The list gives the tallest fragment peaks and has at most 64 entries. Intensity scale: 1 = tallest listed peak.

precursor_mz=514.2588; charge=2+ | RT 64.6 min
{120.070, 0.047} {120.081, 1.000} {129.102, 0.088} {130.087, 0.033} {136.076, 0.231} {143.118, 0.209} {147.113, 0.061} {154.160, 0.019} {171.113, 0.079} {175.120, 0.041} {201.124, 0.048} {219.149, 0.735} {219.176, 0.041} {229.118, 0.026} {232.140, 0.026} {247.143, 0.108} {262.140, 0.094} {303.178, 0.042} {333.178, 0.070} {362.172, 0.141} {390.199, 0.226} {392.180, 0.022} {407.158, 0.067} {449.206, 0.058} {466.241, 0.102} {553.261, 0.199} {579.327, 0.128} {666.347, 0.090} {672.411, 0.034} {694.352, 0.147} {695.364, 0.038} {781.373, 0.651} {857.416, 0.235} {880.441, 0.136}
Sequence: FVDLYGADK
How sure: 0.99
Other contenders: none
Modifications: none
Monoisotopic mass: 1026.5022 Da
Mass error: +0.8 ppm
Share of listed intensity explained: 77%
Bond coverage: 8 of 8
Order taken from the database: none
Fragment annotation:
147.113,y_1
262.140,y_2
333.178,y_3
390.199,y_4
553.261,y_5
666.347,y_6
781.373,y_7
880.441,y_8
247.143,b_2
362.172,b_3
129.102,y_1-H2O
130.087,y_1-NH3
219.149,a_2
201.124,internal DL-CO
229.118,internal DL
392.180,internal DLY
407.158,internal YGAD
449.206,internal DLYG
120.081,F immonium
136.076,Y immonium

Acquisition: The study covers Ramazzottius varieornatus and Hypsibius exemplaris. Experimental condition: material: storage cells; treatment: starved 48 h. Digestion: trypsin. The instrument was Orbitrap Exploris 480, and the fragmentation method was HCD.